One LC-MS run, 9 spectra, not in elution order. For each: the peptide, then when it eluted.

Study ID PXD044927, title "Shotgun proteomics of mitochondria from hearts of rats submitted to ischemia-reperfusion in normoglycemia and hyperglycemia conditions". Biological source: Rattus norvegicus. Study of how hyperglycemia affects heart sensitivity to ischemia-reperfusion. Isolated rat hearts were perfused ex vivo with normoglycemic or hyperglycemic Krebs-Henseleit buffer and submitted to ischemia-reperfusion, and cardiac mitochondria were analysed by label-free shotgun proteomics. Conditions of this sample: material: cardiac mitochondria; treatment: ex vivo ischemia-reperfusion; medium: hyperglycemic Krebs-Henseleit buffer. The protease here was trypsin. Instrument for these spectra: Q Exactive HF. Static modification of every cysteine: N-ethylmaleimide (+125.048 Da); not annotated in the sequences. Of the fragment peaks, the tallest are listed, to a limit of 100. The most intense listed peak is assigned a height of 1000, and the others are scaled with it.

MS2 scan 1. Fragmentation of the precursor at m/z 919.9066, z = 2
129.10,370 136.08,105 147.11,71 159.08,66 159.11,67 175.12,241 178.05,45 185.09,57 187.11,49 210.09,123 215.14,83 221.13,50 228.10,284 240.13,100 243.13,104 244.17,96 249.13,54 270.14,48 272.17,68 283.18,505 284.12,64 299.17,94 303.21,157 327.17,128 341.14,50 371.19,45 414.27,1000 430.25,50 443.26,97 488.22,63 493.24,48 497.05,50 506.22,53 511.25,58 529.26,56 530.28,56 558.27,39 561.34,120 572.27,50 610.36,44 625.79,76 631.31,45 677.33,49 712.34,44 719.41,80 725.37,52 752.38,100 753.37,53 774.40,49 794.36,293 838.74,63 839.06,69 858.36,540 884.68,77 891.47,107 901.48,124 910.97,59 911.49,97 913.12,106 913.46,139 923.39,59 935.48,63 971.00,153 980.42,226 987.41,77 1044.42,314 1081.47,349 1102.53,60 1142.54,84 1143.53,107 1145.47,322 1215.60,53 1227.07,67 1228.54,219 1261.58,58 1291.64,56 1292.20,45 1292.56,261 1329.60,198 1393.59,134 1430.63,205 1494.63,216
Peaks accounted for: 159.08 = b2; 175.12 = y1; 228.10 = b3-18; 272.17 = y2; 284.12 = int. GEP; 327.17 = b4-18; 341.14 = int. EPN; 529.26 = b6-18; 794.36 = y6-64; 858.36 = y6; 980.42 = y8-64; 987.41 = y7; 1044.42 = y8; 1081.47 = y9-64; 1145.47 = y9; 1228.54 = y10-64; 1292.56 = y10; 1329.60 = y11-64; 1393.59 = y11; 1430.63 = y12-64; 1494.63 = y12
Interpretation: ASSVTTFTGEPNM[Oxidation]CPR
Confidence: very high, 99%
Recorded at 45.9 min

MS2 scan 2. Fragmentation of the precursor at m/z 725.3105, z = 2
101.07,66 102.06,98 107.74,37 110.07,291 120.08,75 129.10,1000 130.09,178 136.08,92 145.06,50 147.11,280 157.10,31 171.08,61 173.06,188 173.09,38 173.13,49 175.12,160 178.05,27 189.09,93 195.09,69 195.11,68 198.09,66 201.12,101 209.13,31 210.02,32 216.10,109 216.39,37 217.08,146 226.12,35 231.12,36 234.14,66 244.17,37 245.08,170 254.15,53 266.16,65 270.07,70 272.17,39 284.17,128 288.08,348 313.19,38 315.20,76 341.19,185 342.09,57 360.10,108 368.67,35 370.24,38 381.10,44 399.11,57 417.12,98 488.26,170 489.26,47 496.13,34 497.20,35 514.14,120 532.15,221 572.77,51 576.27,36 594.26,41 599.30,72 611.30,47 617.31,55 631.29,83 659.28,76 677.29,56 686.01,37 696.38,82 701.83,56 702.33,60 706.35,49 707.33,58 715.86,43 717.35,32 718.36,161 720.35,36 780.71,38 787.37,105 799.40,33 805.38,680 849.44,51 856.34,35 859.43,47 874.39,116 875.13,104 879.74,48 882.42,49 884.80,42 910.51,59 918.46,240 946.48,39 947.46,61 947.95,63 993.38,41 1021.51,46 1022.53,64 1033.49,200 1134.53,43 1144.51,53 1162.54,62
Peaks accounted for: 102.06 = imm. E; 110.07 = imm. H; 120.08 = imm. F; 129.10 = y1-18; 130.09 = y1-17; 145.06 = a2; 147.11 = y1; 171.08 = int. ST-18; 173.06 = b2; 173.13 = int. IS-28; 189.09 = int. ST; 195.09 = int. GH; 201.12 = int. IS; 217.08 = int. DE-28; 245.08 = int. DE; 266.16 = y2-18; 270.07 = b3-18; 284.17 = y2; 288.08 = b3; 341.19 = y3; 342.09 = int. DED-18; 360.10 = int. DED; 399.11 = b4-18; 417.12 = b4; 488.26 = y4; 514.14 = b5-18; 532.15 = b5; 572.77 = y10-18(2+); 599.30 = y5-18; 617.31 = y5; 659.28 = y12-17(2+); 718.36 = y6; 787.37 = y7-18; 805.38 = y7; 918.46 = y8; 1033.49 = y9; 1144.51 = y10-18; 1162.54 = y10
Interpretation: DGDEDISTEFGHK
Confidence: very high, 99%
Recorded at 34.5 min

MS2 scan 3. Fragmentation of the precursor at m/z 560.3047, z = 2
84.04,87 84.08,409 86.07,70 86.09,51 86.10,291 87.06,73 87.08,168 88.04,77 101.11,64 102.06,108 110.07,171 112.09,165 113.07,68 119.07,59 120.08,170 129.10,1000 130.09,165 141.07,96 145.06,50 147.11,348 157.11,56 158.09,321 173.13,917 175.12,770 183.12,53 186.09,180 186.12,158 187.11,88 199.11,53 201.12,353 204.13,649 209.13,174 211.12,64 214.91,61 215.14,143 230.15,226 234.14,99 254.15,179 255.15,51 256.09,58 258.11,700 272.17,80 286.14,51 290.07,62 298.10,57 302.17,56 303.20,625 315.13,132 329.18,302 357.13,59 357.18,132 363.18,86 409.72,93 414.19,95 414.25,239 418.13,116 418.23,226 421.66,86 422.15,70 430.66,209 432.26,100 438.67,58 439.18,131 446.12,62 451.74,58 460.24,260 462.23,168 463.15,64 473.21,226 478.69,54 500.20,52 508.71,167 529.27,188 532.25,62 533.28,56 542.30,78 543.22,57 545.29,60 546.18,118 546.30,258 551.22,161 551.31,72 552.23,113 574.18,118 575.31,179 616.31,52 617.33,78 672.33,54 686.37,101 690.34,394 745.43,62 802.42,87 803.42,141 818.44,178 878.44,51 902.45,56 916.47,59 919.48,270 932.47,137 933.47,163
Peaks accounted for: 84.08 = imm. K-17; 86.10 = imm. L/I; 87.06 = imm. N; 88.04 = imm. D; 101.11 = imm. K; 129.10 = y1-18; 130.09 = y1-17; 147.11 = y1; 173.13 = a2; 201.12 = b2; 234.14 = y2; 286.14 = int. DLG; 302.17 = b3; 409.72 = y8(2+); 460.24 = y9(2+); 462.23 = y5; 545.29 = b5; 575.31 = y6; 672.33 = y7-18; 690.34 = y7; 818.44 = y8; 902.45 = y9-17; 919.48 = y9
Interpretation: SLTKDLGGNSK
Confidence: very high, 99%
Recorded at 12.3 min

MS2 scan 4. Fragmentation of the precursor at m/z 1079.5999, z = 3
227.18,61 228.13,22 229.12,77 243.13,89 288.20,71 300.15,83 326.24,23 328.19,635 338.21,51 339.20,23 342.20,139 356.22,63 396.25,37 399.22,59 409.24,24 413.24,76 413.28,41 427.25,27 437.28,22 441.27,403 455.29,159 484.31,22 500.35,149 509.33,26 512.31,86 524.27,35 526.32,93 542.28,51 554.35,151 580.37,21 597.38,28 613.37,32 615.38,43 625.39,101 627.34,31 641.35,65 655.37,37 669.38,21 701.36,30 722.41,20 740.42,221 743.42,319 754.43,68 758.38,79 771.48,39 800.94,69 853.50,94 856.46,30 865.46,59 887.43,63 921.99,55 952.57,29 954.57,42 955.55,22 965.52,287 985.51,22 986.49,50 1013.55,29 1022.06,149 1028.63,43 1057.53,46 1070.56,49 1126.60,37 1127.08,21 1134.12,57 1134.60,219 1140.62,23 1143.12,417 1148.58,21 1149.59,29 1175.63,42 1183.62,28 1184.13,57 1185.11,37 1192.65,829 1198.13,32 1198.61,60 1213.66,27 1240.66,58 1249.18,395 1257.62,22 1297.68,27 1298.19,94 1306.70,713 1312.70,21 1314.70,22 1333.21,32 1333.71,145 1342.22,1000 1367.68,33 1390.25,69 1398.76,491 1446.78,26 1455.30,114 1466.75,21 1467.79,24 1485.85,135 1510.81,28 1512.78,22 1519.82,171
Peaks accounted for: 227.18 = int. LL; 228.13 = int. VQ; 229.12 = int. VE; 243.13 = int. EL; 288.20 = y2; 300.15 = int. LAD; 326.24 = int. VIL; 328.19 = b3; 338.21 = int. ELL-18; 342.20 = int. VEL; 356.22 = int. ELL; 399.22 = int. ADIV; 413.24 = int. LLAD; 427.25 = int. ELLA; 441.27 = b4; 455.29 = int. VELL; 500.35 = y4; 554.35 = b5; 615.38 = y5; 625.39 = b6; 722.41 = b7-18; 740.42 = b7; 743.42 = y12(2+); 771.48 = y6; 800.94 = y13(2+); 853.50 = b8; 865.46 = y14(2+); 921.99 = y15(2+); 952.57 = b9; 965.52 = y16(2+); 1013.55 = y17-17(2+); 1022.06 = y17(2+); 1028.63 = y8; 1070.56 = y18-17(2+); 1134.60 = y19-17(2+); 1143.12 = y19(2+); 1184.13 = y20-17(2+); 1192.65 = y20(2+); 1240.66 = y21-17(2+); 1249.18 = y21(2+); 1298.19 = y22-17(2+); 1306.70 = y22(2+); 1333.21 = y23-18(2+); 1333.71 = y23-17(2+); 1342.22 = y23(2+); 1390.25 = y24-17(2+); 1398.76 = y24(2+); 1446.78 = y25-17(2+); 1455.30 = y25(2+); 1485.85 = y12; 1510.81 = y26-18(2+); 1519.82 = y26(2+)
Interpretation: VVELLADIVQNISLEDSQIEKERDVILR
Confidence: very high, 99%
Recorded at 86.1 min

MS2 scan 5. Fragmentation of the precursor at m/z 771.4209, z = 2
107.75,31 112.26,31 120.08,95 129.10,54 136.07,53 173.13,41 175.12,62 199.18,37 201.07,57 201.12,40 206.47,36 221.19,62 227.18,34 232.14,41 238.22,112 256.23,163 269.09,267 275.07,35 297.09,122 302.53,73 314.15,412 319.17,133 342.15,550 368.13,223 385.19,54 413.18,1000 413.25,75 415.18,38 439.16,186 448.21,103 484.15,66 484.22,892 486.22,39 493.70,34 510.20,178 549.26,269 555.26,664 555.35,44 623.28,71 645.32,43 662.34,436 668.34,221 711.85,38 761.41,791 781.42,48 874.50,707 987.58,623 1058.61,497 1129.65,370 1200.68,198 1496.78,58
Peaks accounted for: 175.12 = y1; 199.18 = int. LI-28; 201.07 = a1; 227.18 = int. LI; 232.14 = y2; 314.15 = a2; 319.17 = y3; 342.15 = b2; 385.19 = a3; 413.18 = b3; 448.21 = y4; 484.22 = b4; 549.26 = y5; 555.26 = b5; 645.32 = y6-17; 662.34 = y6; 668.34 = b6; 761.41 = y7; 781.42 = b7; 874.50 = y8; 987.58 = y9; 1058.61 = y10; 1129.65 = y11; 1200.68 = y12
Interpretation: CLAAALIVLTESGR
Confidence: very high, 99%
Recorded at 90.4 min

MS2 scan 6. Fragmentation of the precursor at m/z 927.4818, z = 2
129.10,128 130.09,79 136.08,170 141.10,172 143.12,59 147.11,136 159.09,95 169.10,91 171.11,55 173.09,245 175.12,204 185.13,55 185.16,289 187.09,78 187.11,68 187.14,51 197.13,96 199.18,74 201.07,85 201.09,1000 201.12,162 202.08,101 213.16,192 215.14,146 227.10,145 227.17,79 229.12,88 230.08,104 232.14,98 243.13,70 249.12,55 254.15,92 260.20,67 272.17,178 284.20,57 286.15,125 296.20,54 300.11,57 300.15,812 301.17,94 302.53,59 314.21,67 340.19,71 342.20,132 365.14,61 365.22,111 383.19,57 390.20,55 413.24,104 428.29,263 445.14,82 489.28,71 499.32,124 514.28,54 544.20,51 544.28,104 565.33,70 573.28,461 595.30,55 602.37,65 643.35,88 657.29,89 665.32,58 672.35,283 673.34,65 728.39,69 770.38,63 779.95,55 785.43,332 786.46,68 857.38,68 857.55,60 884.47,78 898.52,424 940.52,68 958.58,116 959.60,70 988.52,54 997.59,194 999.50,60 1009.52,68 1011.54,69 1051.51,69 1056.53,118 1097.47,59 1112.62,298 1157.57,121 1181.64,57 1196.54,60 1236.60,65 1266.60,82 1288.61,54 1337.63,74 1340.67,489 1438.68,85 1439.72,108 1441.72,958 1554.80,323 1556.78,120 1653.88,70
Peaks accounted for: 143.12 = int. IG-28; 171.11 = int. IG; 173.09 = a2; 175.12 = y1; 185.16 = int. VI-28; 187.14 = int. IT-28; 197.13 = int. IT-18; 199.18 = int. LL-28; 201.09 = b2; 213.16 = int. VI; 215.14 = int. IT; 227.17 = int. LL; 229.12 = int. EV; 232.14 = y2; 296.20 = int. VIT-18; 300.15 = b3; 314.21 = int. VIT; 342.20 = int. EVI; 413.24 = b4; 445.14 = int. TCD; 514.28 = b5; 573.28 = y4; 672.35 = y5; 785.43 = y6; 857.38 = b7; 898.52 = y7; 997.59 = y8; 1051.51 = b9-18; 1112.62 = y9; 1340.67 = y10; 1441.72 = y11; 1554.80 = y12; 1653.88 = y13
Interpretation: AEVITCDVLLVCIGR
Confidence: very high, 99%
Recorded at 89.5 min

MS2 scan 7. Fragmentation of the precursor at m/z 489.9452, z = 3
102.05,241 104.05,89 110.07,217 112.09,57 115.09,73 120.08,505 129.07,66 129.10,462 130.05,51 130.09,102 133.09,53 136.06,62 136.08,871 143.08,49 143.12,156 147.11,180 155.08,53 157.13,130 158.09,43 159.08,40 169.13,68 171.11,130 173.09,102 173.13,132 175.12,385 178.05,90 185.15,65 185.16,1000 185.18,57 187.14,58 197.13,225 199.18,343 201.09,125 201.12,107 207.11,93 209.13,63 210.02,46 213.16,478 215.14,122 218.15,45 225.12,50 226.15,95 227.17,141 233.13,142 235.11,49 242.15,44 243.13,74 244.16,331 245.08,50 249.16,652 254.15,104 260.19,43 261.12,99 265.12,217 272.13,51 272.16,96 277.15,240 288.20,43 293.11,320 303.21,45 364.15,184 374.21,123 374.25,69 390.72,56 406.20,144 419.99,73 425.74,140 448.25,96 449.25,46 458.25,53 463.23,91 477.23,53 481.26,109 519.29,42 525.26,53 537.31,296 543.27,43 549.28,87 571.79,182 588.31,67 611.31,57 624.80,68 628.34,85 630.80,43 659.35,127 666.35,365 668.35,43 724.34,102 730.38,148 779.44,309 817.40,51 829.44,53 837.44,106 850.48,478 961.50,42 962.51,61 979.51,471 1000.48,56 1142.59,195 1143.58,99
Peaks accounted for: 102.05 = imm. E; 112.09 = imm. R-17; 136.08 = imm. Y; 158.09 = y1-17; 175.12 = y1; 185.16 = a2; 213.16 = b2; 303.21 = y2; 364.15 = int. YEA; 374.25 = y3; 406.20 = int. LYE; 425.74 = y7(2+); 477.23 = int. LYEA; 481.26 = y8-18(2+); 537.31 = y4; 571.79 = y9(2+); 628.34 = y10(2+); 666.35 = y5; 779.44 = y6; 850.48 = y7; 961.50 = y8-18; 979.51 = y8
Interpretation: VLLYEALEYAKR
Confidence: very high, 99%
Recorded at 61.6 min

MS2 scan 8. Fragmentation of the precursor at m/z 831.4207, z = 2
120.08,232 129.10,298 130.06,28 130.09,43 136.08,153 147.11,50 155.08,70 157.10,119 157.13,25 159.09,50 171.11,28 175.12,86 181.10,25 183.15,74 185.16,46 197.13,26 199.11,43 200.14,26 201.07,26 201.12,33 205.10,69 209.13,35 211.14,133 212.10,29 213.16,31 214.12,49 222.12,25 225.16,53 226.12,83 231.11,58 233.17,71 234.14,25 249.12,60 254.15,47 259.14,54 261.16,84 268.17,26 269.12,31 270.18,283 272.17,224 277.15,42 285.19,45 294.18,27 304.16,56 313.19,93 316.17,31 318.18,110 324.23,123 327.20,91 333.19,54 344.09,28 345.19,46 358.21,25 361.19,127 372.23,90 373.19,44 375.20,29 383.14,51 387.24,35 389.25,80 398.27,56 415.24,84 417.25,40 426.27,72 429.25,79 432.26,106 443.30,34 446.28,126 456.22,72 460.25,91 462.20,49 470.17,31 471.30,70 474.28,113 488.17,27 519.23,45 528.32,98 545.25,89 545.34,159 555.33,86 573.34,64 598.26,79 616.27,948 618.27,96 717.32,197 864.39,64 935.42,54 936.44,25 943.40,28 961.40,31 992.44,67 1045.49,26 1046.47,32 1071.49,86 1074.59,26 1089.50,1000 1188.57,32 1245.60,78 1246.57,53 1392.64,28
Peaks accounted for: 120.08 = imm. F; 129.10 = a2; 130.09 = y1-17; 147.11 = y1; 155.08 = int. PG; 157.10 = b2; 171.11 = int. TP-28; 181.10 = int. TP-18; 185.16 = int. VL-28; 197.13 = int. VP; 199.11 = int. TP; 205.10 = int. FG; 213.16 = int. VL; 226.12 = int. PGA; 231.11 = int. FT-18; 233.17 = int. LF-28; 234.14 = y2; 249.12 = int. FT; 254.15 = int. GVP; 261.16 = int. LF; 270.18 = b3; 304.16 = int. FGV; 318.18 = int. LFG; 373.19 = int. PGAF; 383.14 = int. PGC; 389.25 = a4; 417.25 = b4; 462.20 = y3; 470.17 = int. PGCS; 519.23 = y4; 545.25 = y10(2+); 545.34 = a6; 555.33 = b6-18; 573.34 = b6; 598.26 = y5-18; 616.27 = y5; 717.32 = y6; 864.39 = y7; 935.42 = y8; 992.44 = y9; 1071.49 = y10-18; 1089.50 = y10; 1188.57 = y11; 1245.60 = y12; 1392.64 = y13
Interpretation: GVLFGVPGAFTPGCSK
Confidence: very high, 99%
Recorded at 80.5 min

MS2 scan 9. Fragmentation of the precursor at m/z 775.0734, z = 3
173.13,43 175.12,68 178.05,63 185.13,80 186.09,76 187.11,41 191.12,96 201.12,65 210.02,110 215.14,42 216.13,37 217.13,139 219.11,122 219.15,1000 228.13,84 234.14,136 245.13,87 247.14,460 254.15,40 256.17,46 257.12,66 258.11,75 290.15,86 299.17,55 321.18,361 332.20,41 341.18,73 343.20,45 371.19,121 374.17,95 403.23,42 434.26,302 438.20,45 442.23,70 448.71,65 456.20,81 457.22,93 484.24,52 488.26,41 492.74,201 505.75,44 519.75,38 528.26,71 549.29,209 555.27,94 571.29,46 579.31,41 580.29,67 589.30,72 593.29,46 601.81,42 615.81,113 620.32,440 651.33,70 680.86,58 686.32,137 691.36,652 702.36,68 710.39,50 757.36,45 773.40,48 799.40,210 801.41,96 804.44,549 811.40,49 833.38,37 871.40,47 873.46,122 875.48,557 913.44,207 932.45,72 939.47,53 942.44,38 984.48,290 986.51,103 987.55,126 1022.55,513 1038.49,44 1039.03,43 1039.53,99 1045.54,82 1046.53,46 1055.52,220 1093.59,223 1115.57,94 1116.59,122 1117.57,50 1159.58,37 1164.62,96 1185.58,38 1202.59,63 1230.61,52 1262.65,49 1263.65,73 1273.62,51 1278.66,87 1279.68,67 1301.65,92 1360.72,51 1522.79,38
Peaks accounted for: 173.13 = int. IS-28; 185.13 = int. AL; 186.09 = int. NA; 191.12 = int. AF-28; 201.12 = int. IS; 216.13 = y2-18; 217.13 = int. FP-28; 219.11 = int. AF; 219.15 = a2; 228.13 = int. LN; 234.14 = y2; 245.13 = int. FP; 247.14 = b2; 256.17 = int. ALA; 257.12 = int. NAA; 258.11 = int. AAD; 290.15 = int. AAF; 299.17 = int. LNA; 321.18 = y3; 332.20 = int. FAL; 341.18 = int. PDK; 343.20 = int. KDV; 371.19 = int. LAAD; 403.23 = int. AFAL; 434.26 = y4; 456.20 = int. PDKD; 549.29 = y5; 555.27 = int. PDKDV; 571.29 = b10-18(2+); 580.29 = b10(2+); 615.81 = b11(2+); 620.32 = y6; 651.33 = b12(2+); 686.32 = int. PDKDVM; 691.36 = y7; 801.41 = b7; 804.44 = y8; 875.48 = y9; 932.45 = b8; 1022.55 = y10; 1039.03 = y20(2+); 1039.53 = y20(2+) 13C; 1045.54 = b9; 1093.59 = y11; 1159.58 = b10; 1164.62 = y12; 1230.61 = b11; 1278.66 = y13; 1301.65 = b12; 1522.79 = y15
Interpretation: VFPDKDVMLNAAFALAADISSK
Confidence: very high, 99%
Recorded at 86.5 min